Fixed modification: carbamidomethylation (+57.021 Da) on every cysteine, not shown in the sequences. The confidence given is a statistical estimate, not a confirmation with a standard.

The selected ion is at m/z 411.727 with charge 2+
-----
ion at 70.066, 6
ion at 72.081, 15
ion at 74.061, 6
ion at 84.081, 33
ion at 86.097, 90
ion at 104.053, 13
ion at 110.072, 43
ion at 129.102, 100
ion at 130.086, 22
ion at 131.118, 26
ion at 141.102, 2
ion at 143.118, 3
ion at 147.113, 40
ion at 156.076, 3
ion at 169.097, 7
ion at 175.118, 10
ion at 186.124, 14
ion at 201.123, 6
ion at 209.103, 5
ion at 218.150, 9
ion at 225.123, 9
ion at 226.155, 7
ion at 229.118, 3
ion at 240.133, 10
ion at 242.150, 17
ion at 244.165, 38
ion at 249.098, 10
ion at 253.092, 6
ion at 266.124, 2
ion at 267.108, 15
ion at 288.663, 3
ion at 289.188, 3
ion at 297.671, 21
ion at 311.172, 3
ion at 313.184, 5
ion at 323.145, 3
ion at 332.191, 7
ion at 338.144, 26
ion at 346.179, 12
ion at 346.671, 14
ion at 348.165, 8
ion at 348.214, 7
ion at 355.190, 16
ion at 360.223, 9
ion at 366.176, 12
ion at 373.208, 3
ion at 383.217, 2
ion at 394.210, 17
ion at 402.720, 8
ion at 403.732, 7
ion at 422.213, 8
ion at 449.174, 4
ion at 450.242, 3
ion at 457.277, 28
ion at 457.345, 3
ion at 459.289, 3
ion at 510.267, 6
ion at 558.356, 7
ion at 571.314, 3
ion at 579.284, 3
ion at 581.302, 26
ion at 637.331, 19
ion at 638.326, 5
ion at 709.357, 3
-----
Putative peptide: LQAHEPK
Probability: 99%
Other contenders: n/a
Elemental formula: C36H59N11O11
Explained intensity: 64%
Precursor neutral mass: 821.439 Da
Order not shown by the fragments: none
Peaks accounted for:
- 70.066: P immonium
- 84.081: K-NH3 immonium
- 86.097: L/I immonium
- 110.072: H immonium
- 129.102: y1-H2O+
- 130.086: y1-NH3+
- 147.113: y1+
- 209.103: int AH
- 225.123: b2-NH3+
- 226.155: y2-H2O+
- 242.150: b2+
- 244.165: y2+
- 249.098: int HE-H2O
- 267.108: int HE
- 313.184: b3+
- 338.144: int AHE
- 346.179: y6-H2O++
- 346.671: y6-NH3++
- 355.190: y6++
- 373.208: y3+
- 402.720: precursor-H2O++
- 450.242: b4+
- 510.267: y4+
- 579.284: b5+
- 581.302: y5+
- 709.357: y6+

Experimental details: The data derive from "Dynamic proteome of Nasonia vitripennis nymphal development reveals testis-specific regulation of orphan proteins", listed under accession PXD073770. The sample was sourced from Nasonia vitripennis. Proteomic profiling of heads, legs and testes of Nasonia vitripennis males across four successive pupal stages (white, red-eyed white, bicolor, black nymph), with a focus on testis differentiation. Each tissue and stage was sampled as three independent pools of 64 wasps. The proteins underwent trypsin digestion. The data come from Q Exactive HF.